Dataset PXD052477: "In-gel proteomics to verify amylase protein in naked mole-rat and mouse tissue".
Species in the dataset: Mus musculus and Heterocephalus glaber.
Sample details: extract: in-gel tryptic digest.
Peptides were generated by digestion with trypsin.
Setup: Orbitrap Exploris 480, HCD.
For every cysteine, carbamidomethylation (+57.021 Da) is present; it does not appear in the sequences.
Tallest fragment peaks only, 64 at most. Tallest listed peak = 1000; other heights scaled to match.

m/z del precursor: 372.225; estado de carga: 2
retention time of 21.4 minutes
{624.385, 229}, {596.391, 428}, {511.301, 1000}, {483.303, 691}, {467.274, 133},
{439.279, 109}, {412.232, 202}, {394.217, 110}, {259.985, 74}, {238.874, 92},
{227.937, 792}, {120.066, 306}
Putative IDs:
* RGPTVIT (good, 95%)
Mods: none | Molecular formula: C32H58N10O10 | Intensity explained: 71%
Interpreted peaks:
* 120.066 = y1
* 412.232 = b4
* 511.301 = b5
* 624.385 = b6
* 394.217 = b4-H2O
* 483.303 = a5
* 596.391 = a6